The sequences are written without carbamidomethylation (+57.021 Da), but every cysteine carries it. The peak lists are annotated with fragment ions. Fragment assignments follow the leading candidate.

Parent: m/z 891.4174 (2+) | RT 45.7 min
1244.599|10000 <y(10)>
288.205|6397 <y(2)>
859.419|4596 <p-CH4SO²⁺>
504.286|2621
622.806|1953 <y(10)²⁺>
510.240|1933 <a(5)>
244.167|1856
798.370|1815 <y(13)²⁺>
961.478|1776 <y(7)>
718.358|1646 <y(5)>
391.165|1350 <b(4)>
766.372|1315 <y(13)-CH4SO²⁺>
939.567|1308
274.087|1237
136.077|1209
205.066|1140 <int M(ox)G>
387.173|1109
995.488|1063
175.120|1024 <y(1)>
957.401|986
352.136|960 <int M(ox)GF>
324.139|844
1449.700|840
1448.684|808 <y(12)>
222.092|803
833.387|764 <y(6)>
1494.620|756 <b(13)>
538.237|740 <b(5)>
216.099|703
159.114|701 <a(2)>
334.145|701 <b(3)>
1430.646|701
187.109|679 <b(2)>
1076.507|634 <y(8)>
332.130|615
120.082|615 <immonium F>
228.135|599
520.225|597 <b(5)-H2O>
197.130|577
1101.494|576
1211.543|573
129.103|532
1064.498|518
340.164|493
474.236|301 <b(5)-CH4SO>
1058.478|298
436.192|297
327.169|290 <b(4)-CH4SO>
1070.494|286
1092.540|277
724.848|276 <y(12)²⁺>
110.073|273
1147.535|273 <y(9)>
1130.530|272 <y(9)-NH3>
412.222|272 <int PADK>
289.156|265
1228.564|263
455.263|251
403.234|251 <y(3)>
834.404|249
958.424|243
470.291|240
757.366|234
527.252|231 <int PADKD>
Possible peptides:
1) SVM(ox)GFPADKDWEDIR (confidence 99%)
Mods: oxidation on M3; Chemical formula: C78H116N20O26S; From protein: Cyclin-dependent kinase 19 (CDK19, Q9BWU1); Order not fixed by the main ion series: S1-V2, W11-E12

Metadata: Sample organism: Homo sapiens. The fragments were produced by HCD.